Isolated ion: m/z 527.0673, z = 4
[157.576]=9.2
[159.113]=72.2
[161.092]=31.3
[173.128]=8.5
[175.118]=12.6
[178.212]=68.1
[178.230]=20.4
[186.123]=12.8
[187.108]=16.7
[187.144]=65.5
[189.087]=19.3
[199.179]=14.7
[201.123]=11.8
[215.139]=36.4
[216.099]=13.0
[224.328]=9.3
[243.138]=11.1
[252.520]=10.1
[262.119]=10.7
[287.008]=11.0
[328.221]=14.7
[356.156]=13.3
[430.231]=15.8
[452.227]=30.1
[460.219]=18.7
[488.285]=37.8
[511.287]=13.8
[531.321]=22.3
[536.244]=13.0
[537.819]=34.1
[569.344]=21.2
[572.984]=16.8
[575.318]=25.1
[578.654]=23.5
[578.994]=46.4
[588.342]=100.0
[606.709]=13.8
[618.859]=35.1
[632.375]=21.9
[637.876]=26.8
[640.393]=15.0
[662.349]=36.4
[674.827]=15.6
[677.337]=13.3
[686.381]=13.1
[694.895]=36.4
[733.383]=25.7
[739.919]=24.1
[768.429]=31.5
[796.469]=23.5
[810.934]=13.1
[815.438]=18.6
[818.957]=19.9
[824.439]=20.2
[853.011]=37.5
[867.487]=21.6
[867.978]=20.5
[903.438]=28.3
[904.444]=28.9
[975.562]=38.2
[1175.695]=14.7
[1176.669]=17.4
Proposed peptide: SVTLLIK[GG]GPNKHTLTQIK (confidence 90%)
Mass error: +1.6 ppm
Intensity explained: 18%
Cleavages seen: 7 of 17
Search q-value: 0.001
Protein: T-complex protein 1 subunit zeta (CCT6A, P40227)
Protein positions: 371-388
Organism: Homo sapiens
Precursor neutral mass: 2104.240 Da
Order taken from the database: S1-V2, G8-N10, K11-K18
Marked peaks: 159.11 a2, 853.01 y14^2+, 618.86 y11^2+, 739.92 y12^2+, 796.47 y13^2+, 531.32 y13^3+, 569.34 b10^2+, 187.11 b2, 640.39 y16^3+, 606.71 y15^3+

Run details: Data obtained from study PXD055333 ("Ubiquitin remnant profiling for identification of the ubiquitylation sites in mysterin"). This one is from Homo sapiens. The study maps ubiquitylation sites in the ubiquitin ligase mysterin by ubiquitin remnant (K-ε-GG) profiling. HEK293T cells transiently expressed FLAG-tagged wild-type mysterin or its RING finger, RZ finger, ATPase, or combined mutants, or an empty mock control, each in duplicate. Proteins were subjected to digestion with trypsin. Precursors were fragmented using HCD; instrument: Orbitrap Fusion Lumos.